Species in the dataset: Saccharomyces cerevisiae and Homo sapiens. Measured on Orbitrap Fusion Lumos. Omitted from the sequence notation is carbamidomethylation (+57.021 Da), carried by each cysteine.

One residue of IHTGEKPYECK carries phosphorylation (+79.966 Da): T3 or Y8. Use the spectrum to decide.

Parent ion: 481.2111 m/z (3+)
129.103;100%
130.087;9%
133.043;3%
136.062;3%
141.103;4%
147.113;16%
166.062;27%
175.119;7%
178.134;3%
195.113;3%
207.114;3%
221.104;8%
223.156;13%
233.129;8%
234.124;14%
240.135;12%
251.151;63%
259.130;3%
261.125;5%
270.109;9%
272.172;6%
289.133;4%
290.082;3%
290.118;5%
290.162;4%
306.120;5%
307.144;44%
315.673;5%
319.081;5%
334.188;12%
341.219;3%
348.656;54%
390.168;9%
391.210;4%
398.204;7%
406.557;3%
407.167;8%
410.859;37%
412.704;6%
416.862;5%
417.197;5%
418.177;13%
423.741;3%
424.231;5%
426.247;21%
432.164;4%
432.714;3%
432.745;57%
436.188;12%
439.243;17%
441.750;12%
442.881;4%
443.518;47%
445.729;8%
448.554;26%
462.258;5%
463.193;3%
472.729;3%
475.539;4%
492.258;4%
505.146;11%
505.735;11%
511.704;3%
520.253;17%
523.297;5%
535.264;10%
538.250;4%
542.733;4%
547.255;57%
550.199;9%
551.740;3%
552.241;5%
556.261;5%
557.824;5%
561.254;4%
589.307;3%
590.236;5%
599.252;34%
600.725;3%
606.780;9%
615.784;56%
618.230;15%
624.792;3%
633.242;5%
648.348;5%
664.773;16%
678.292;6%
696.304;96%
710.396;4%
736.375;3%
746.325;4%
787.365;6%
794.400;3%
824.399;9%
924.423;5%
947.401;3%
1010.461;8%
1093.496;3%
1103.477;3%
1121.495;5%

Assigned site T3: IHT[+79.9663]GEKPYECK. The modification must be on T3, not on Y8, to fit y5++ at 348.656, y4 at 599.252 and y5 at 696.304.

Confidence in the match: high, 99%
Marked peaks: 129.10 -> y1-H2O | 696.30 -> y5 | 251.15 -> b2 | 547.26 -> y9-H3PO4++ | 615.78 -> y10-H3PO4++ | 348.66 -> y5++ | 443.52 -> y10+++ | 307.14 -> y2 | 599.25 -> y4 | 448.55 -> precursor-H3PO4+++ | 520.25 -> b5-H3PO4 | 147.11 -> y1 | 664.77 -> y10++ | 618.23 -> b5 | 223.16 -> a2 | 418.18 -> y3-H2O | 334.19 -> b3-H3PO4 | 436.19 -> y3 | 505.15 -> HT[+79.9663]GE internal | 505.74 -> y8++ | 824.40 -> y6 | 130.09 -> y1-NH3 | 550.20 -> PYEC internal | 390.17 -> PYE internal | 233.13 -> PY-CO internal | 1010.46 -> y8 | 678.29 -> y5-H2O | 412.70 -> y6++ | 319.08 -> HT[+79.9663] internal | 290.12 -> y2-NH3 | 648.35 -> b6-H3PO4 | 261.13 -> PY internal | 590.24 -> a5 | 391.21 -> b4-H3PO4 | 746.33 -> b6 | 432.16 -> b3 | 289.13 -> y2-H2O | 475.54 -> precursor-NH3+++ | 290.08 -> EC internal | 1093.50 -> y9-H3PO4 | 133.04 -> Imm-C(cam)